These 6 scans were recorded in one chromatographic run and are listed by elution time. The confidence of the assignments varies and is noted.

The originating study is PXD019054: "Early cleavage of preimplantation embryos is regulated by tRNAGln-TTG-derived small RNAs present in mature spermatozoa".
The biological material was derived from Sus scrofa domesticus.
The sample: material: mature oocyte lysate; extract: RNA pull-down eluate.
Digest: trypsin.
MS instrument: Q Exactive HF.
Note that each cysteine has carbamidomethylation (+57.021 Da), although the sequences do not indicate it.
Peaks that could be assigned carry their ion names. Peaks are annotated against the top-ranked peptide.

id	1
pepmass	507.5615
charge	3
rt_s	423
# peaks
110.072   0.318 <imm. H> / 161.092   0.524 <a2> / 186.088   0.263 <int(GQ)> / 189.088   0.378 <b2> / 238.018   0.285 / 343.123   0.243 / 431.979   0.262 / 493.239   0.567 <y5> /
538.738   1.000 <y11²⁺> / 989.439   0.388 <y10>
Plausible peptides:
* TSGQASSSGQHGSSSR (confidence 90%)
Molecular formula: C56H93N23O27
Neutral mass: 1519.663 Da

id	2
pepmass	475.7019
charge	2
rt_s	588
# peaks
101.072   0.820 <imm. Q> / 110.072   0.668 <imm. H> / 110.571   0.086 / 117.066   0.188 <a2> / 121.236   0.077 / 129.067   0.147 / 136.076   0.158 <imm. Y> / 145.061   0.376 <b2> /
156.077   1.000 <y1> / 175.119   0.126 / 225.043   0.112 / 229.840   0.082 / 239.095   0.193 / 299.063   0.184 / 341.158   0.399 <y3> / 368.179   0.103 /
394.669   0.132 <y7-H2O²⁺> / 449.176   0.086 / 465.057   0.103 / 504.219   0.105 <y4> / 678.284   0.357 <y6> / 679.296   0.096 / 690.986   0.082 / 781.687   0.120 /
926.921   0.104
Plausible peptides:
* SGQSSYGQH (confidence 99%)
Molecular formula: C38H55N13O16
Neutral mass: 949.389 Da

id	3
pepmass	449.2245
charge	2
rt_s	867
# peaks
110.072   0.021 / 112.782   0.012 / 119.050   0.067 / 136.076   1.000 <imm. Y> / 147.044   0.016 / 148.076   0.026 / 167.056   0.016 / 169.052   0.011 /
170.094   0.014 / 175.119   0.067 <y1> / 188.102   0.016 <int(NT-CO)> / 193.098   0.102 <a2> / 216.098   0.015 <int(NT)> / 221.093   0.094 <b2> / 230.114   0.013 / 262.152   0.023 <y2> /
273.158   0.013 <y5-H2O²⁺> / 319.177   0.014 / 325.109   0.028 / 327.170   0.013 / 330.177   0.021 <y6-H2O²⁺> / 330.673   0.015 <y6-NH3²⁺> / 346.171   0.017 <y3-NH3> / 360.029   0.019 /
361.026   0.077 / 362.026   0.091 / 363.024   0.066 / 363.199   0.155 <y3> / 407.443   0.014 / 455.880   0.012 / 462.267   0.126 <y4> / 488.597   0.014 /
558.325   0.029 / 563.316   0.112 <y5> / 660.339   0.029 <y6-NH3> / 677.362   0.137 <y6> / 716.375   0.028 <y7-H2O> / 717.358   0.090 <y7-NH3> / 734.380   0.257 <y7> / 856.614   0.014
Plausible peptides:
* YGNTVTSR (confidence 99%)
Molecular formula: C37H60N12O14
Neutral mass: 896.434 Da

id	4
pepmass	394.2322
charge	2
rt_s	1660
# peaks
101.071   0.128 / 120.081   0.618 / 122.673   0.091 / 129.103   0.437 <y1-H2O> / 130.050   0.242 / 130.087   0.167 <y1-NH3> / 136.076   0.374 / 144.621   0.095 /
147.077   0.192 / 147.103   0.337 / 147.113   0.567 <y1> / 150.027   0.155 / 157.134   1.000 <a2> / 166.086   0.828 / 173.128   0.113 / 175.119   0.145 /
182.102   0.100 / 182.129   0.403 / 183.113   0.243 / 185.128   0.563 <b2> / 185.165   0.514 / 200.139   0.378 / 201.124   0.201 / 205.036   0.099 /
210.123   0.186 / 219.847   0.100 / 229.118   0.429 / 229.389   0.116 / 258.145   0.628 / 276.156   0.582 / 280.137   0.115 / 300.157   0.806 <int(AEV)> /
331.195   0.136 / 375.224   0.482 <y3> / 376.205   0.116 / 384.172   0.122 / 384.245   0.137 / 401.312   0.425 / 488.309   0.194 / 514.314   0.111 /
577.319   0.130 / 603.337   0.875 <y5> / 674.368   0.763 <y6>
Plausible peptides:
* LAEVEVK (confidence 75%)
* LAEVVEK (confidence 10%)
* ALDLLDK (confidence 10%)
Neutral mass: 786.450 Da

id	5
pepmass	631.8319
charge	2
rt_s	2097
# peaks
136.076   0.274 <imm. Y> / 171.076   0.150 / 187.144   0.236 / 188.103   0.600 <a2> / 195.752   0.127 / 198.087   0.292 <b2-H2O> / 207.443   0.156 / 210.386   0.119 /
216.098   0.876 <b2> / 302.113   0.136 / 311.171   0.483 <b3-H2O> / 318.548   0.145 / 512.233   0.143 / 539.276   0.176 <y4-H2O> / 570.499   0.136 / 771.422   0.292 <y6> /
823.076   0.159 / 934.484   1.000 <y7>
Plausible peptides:
* NTIYITCHLK (confidence 90%)
Molecular formula: C56H91N15O16S
Neutral mass: 1261.649 Da

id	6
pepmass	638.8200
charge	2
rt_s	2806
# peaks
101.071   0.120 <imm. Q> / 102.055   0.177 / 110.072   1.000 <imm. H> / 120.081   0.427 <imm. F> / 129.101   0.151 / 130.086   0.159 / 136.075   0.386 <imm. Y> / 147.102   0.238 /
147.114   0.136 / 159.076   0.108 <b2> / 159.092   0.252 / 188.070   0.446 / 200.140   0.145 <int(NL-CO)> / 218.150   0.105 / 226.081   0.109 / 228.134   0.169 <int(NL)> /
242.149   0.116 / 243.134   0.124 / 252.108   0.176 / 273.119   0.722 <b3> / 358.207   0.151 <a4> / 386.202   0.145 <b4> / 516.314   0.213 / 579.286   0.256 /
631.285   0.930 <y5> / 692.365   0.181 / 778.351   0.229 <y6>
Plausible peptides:
* ASNLLFPSHYQ (confidence 99%)
Molecular formula: C59H85N15O17
Neutral mass: 1275.625 Da